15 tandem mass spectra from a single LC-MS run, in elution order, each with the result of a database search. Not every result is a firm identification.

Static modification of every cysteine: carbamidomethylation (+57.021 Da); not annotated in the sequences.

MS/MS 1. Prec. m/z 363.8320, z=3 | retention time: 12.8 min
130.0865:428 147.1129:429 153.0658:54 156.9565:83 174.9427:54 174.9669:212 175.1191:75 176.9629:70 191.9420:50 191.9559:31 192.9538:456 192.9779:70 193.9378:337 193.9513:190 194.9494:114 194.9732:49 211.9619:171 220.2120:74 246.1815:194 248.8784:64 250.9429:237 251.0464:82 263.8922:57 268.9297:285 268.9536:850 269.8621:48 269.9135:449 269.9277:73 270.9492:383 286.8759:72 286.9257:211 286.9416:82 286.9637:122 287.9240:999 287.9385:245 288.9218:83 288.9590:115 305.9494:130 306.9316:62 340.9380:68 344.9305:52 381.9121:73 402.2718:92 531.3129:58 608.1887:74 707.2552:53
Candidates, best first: {"M[Oxidation]NCHEGVVK": "90%"}
Modifications: oxidation on M1
Monoisotopic mass: 1088.4743 Da
Intensity explained: 15%
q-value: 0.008
Order not shown by the fragments: M1-H4, G6-V7
Fragment matches:
147.1129  y1
246.1815  y2
402.2718  y4
531.3129  y5
130.0865  y1-17

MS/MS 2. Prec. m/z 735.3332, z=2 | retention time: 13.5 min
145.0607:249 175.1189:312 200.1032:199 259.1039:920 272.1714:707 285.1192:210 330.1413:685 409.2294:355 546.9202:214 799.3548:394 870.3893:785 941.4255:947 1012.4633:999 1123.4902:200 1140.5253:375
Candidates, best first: {"SGNAQAAATCEHPR": "99%"}
Modifications: only the fixed ones
Monoisotopic mass: 1468.6477 Da
Intensity explained: 94%
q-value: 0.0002
Order not shown by the fragments: S1-G2, T9-E11
Fragment matches:
175.1189  y1
272.1714  y2
409.2294  y3
799.3548  y6
870.3893  y7
941.4255  y8
1012.4633  y9
1140.5253  y10
145.0607  b2
259.1039  b3
330.1413  b4
1123.4902  y10-17
200.1032  AQ internal

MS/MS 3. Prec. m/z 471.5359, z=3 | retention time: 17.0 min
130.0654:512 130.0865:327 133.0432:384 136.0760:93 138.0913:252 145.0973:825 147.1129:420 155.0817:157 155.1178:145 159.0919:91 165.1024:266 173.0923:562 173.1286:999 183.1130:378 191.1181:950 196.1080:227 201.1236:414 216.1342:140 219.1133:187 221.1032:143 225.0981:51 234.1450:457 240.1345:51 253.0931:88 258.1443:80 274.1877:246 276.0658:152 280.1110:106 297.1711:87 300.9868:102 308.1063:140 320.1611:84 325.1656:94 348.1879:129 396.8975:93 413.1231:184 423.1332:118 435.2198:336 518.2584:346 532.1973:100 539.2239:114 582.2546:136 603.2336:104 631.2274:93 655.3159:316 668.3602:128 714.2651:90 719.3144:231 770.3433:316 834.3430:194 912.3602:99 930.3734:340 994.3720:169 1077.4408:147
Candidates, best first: {"VTAFCDHM[Oxidation]SNSK": "99%"}
Modifications: oxidation on M8
Monoisotopic mass: 1411.5860 Da
Intensity explained: 51%
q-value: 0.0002
Order not shown by the fragments: V1-T2, A3-F4
Fragment matches:
147.1129  y1
234.1450  y2
348.1879  y3
435.2198  y4
582.2546  y5
719.3144  y6
834.3430  y7
994.3720  y8
201.1236  b2
130.0865  y1-17
216.1342  y2-18
518.2584  y5-64
655.3159  y6-64
770.3433  y7-64
930.3734  y8-64
1077.4408  y9-64
183.1130  b2-18
173.1286  a2
320.1611  TAF internal
413.1231  CDH internal
423.1332  FCD internal
133.0432  immonium C(cam)

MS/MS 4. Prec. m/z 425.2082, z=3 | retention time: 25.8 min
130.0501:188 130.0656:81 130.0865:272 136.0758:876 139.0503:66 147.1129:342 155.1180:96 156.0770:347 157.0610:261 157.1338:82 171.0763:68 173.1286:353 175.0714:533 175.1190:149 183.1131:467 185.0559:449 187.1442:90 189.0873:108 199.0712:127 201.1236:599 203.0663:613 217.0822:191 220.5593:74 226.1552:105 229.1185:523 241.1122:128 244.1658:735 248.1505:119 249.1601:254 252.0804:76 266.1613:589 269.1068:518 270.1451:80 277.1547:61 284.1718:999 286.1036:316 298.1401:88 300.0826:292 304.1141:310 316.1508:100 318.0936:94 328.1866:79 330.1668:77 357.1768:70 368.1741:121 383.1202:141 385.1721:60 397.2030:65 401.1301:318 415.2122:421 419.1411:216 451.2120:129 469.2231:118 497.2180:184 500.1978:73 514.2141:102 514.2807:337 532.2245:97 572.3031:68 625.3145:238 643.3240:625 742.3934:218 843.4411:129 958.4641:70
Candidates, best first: {"LDSDTVEVMHK": "99%"}
Modifications: none
Monoisotopic mass: 1272.6020 Da
Intensity explained: 48%
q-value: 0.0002
Order not shown by the fragments: L1-D2
Fragment matches:
147.1129  y1
284.1718  y2
415.2122  y3
514.2807  y4
643.3240  y5
742.3934  y6
843.4411  y7
958.4641  y8
229.1185  b2
316.1508  b3
532.2245  b5
130.0865  y1-17
266.1613  y2-18
397.2030  y3-18
625.3145  y5-18
298.1401  b3-18
514.2141  b5-18
201.1236  a2
286.1036  SDT-18 internal
300.0826  DSD-18 internal
304.1141  SDT internal
318.0936  DSD internal
328.1866  VEV internal
330.1668  TVE internal
368.1741  VMH internal
419.1411  DSDT internal
497.2180  EVMH internal

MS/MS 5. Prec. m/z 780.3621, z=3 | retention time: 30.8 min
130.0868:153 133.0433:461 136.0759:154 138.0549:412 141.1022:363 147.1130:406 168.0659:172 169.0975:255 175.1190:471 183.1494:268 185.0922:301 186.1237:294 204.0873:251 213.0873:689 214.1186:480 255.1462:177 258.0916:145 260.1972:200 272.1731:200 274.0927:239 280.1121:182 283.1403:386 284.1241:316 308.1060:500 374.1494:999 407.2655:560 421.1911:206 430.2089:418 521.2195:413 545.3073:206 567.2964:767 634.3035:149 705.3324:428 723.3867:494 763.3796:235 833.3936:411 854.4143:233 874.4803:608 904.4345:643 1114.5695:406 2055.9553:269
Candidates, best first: {"APDPCRPSPCSPLAQCSVSPR": "90%"}
Modifications: only the fixed ones
Monoisotopic mass: 2338.0617 Da
Intensity explained: 31%
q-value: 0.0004
Order not shown by the fragments: A1-P2, P4-S11, P12-L13, S17-S19
Fragment matches:
175.1190  y1
272.1731  y2
545.3073  y5
705.3324  y6
833.3936  y7
904.4345  y8
1114.5695  y10
2055.9553  y18
169.0975  b2
284.1241  b3
255.1462  y2-17
141.1022  a2
133.0433  immonium C(cam)

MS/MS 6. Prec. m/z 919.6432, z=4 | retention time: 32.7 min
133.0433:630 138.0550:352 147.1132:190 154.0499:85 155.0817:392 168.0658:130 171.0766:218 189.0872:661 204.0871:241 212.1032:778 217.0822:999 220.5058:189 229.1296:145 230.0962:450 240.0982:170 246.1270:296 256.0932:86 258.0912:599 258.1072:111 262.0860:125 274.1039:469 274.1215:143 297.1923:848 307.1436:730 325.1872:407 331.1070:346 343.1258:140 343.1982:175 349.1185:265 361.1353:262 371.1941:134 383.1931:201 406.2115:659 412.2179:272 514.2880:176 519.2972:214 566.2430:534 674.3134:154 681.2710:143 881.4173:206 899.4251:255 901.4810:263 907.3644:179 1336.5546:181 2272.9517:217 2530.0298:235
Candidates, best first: {"SEGSPGGISTCLPCPDENHTSRPGSTSPEDCVCK": "90%"}
Modifications: only the fixed ones
Monoisotopic mass: 3674.5342 Da
Intensity explained: 57%
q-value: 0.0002
Order not shown by the fragments: S1-E2, P5-L12, P13-C14, P15-R22, P23-S27, P28-E29
Fragment matches:
147.1132  y1
307.1436  y2
406.2115  y3
566.2430  y4
681.2710  y5
907.3644  y7
1336.5546  y12
2272.9517  y20
2530.0298  y22
217.0822  b2
274.1039  b3
361.1353  b4
256.0932  b3-18
343.1258  b4-18
189.0872  a2
212.1032  PGG internal
325.1872  PGGI internal
331.1070  STC-18 internal
349.1185  STC internal
412.2179  PGGIS internal
133.0433  immonium C(cam)

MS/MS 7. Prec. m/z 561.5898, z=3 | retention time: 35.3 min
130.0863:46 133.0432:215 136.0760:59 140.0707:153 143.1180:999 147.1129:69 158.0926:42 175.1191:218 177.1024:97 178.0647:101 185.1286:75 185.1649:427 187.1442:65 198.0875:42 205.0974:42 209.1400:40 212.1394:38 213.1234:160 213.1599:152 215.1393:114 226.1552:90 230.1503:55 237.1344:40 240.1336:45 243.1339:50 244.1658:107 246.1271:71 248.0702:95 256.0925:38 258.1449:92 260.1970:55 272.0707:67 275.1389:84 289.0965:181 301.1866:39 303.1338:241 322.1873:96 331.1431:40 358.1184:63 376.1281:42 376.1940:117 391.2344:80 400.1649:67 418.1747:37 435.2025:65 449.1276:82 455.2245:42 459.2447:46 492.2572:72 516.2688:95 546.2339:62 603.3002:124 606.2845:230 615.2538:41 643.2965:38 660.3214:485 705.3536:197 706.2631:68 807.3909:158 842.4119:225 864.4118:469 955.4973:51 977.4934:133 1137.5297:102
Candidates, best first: unknown

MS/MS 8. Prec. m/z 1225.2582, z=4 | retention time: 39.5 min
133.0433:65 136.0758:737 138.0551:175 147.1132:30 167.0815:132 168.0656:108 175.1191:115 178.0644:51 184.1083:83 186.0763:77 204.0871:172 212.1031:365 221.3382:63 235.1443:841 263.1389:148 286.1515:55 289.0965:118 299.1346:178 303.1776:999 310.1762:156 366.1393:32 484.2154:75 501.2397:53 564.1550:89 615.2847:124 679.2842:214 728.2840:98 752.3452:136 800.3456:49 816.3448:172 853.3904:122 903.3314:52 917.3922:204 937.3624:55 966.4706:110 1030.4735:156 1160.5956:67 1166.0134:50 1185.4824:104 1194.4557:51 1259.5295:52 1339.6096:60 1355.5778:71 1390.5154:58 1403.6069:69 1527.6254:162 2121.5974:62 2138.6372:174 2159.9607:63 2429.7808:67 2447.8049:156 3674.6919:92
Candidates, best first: no confident match

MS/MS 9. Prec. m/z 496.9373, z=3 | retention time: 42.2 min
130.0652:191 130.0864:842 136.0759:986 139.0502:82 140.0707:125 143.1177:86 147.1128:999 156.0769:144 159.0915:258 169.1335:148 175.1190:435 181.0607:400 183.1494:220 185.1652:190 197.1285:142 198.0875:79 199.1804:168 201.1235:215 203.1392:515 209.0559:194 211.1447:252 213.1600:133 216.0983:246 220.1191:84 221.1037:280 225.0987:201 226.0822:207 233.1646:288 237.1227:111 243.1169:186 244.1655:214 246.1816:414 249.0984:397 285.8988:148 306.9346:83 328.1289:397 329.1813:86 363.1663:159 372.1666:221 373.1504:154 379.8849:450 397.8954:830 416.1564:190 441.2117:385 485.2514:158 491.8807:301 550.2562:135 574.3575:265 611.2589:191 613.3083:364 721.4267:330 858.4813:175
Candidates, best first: {"QNFIQHFSQIVK": "98%"}
Modifications: none
Monoisotopic mass: 1487.7885 Da
Intensity explained: 33%
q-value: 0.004
Order not shown by the fragments: Q1-Q5, Q9-I10
Fragment matches:
147.1128  y1
246.1816  y2
244.1655  y4^2
574.3575  y5
721.4267  y6
858.4813  y7
130.0864  y1-17
225.0987  b2-18
226.0822  b2-17
372.1666  b3-18
373.1504  b3-17
485.2514  b4-18
613.3083  b5-18
329.1813  SQI internal
363.1663  FSQ internal

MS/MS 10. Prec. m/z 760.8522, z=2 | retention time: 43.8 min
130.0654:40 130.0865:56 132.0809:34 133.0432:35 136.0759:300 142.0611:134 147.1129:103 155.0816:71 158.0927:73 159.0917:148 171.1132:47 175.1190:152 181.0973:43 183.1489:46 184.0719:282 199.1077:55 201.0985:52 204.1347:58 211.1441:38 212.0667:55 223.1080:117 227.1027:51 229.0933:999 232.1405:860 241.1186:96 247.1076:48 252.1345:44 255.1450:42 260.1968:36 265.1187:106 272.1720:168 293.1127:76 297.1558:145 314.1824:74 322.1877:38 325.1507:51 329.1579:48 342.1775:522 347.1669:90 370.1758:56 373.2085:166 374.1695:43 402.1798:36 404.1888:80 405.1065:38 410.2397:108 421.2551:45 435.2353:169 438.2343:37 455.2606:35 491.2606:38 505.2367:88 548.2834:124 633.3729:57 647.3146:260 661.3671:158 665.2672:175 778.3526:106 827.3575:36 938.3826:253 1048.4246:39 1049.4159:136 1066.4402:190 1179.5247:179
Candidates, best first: unassigned

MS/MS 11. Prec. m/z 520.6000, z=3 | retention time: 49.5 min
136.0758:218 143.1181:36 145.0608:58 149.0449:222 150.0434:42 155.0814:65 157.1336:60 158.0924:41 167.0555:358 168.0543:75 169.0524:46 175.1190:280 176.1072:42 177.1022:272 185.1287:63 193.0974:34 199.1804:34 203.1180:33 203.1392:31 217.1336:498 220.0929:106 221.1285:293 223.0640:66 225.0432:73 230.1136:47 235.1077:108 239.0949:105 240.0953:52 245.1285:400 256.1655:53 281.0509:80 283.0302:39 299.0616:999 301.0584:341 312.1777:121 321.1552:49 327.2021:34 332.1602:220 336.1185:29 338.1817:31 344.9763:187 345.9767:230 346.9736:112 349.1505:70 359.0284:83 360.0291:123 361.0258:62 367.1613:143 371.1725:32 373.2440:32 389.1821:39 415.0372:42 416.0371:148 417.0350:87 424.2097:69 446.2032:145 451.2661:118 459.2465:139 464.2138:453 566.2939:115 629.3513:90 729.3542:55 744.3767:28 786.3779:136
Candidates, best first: {"LAAAVSNFGYDLYR": "90%"}
Modifications: none
Monoisotopic mass: 1558.7780 Da
Intensity explained: 15%
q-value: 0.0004
Order not shown by the fragments: L1-A2, V5-F8
Fragment matches:
175.1190  y1
338.1817  y2
451.2661  y3
566.2939  y4
729.3542  y5
786.3779  y6
185.1287  b2
256.1655  b3
327.2021  b4
158.0924  y1-17
321.1552  y2-17
157.1336  a2
136.0758  immonium Y

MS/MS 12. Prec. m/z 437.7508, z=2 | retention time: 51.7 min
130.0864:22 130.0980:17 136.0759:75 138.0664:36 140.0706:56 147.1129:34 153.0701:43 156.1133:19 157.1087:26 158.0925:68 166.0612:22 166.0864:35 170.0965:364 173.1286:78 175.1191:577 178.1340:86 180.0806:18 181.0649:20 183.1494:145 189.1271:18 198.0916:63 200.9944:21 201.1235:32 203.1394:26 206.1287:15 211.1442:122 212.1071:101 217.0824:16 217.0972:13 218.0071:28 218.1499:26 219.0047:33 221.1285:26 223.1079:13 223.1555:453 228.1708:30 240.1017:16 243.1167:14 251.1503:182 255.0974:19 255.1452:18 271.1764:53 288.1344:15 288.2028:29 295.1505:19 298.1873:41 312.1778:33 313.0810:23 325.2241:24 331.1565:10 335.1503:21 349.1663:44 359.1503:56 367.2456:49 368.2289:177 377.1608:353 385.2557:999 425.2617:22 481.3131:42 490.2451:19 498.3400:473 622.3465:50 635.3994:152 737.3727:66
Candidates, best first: no reliable match

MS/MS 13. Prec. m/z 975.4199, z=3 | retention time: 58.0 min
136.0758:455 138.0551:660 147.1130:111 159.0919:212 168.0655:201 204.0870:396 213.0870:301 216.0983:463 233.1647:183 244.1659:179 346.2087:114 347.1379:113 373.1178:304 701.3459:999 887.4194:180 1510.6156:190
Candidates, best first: {"SQMYSADYDQILPDCYSWPEEAQK": "90%"}
Modifications: only the fixed ones
Monoisotopic mass: 2923.2317 Da
Intensity explained: 64%
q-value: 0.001
Order not shown by the fragments: S1-Q2, Y4-S17, P19-E21, A22-Q23
Fragment matches:
147.1130  y1
346.2087  y3
701.3459  y6
887.4194  y7
216.0983  b2
347.1379  b3
213.0870  PD internal
373.1178  PDC internal
136.0758  immonium Y
159.0919  immonium W

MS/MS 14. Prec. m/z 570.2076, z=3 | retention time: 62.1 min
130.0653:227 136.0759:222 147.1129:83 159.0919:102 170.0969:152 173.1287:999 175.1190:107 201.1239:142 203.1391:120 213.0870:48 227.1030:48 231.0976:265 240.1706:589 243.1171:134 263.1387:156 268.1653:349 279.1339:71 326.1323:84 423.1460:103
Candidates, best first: unidentified

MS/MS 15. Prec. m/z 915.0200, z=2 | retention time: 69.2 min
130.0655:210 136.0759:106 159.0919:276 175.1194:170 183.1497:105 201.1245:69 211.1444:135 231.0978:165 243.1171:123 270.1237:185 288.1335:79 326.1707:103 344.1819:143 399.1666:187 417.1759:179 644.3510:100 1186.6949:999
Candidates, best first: {"WTELLPLIQQYAVVR": "90%"}
Modifications: none
Monoisotopic mass: 1828.0247 Da
Intensity explained: 85%
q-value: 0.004
Order not shown by the fragments: W1-T2, P6-V14
Fragment matches:
175.1194  y1
1186.6949  y10
288.1335  b2
417.1759  b3
270.1237  b2-18
399.1666  b3-18
183.1497  LP-28 internal
211.1444  LP internal
231.0978  TE internal
326.1707  TEL-18 internal
344.1819  TEL internal
136.0759  immonium Y
159.0919  immonium W

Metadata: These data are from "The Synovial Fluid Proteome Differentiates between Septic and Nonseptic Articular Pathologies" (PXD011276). The analysed material came from Equus caballus. The study profiles the equine synovial fluid proteome to find protein markers that separate septic from non-septic joint disease, and osteoarthritis from osteochondrosis. Synovial fluid from clinically diagnosed horses and from healthy abattoir joints was compared by label-free quantitative proteomics. The runs here cover the healthy, osteoarthritis and osteochondrosis groups. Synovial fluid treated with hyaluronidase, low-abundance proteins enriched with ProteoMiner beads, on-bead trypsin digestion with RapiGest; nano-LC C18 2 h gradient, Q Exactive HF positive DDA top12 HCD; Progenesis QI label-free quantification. The sample: material: synovial fluid; health: osteoarthritis; extract: ProteoMiner low-abundance protein enrichment, on-bead tryptic digest. The protease used was trypsin.